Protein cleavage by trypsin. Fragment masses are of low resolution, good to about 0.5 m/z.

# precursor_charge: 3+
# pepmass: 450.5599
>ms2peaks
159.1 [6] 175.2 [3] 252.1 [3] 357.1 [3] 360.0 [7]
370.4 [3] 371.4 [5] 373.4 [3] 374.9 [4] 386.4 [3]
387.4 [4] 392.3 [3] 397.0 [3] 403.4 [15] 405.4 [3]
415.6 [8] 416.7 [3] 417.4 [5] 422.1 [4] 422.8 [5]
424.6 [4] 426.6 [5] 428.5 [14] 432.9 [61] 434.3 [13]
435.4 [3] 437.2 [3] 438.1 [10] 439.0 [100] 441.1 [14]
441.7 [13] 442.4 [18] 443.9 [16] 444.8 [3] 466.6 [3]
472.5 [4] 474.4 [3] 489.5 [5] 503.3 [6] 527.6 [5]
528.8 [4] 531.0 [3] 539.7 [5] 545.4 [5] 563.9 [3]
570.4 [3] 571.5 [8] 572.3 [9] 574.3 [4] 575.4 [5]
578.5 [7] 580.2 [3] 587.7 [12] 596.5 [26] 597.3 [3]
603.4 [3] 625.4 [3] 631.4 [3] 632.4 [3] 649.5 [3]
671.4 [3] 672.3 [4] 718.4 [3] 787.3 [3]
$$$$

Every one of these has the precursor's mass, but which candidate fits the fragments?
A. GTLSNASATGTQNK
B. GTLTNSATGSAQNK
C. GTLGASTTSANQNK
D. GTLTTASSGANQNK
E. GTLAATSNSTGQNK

D fits best. Looking at matched b and y ions, we get 7 for A, 6 for B, 6 for C, 16 for D and 4 for E.

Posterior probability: 99%
Ion assignments: {"503.3": "y4", "574.3": "y5", "631.4": "y6", "718.4": "y7", "403.4": "y8^2", "439.0": "y9^2", "596.5": "y12^2", "159.1": "b2", "474.4": "b5", "632.4": "b7", "415.6": "b10-H2O^2"}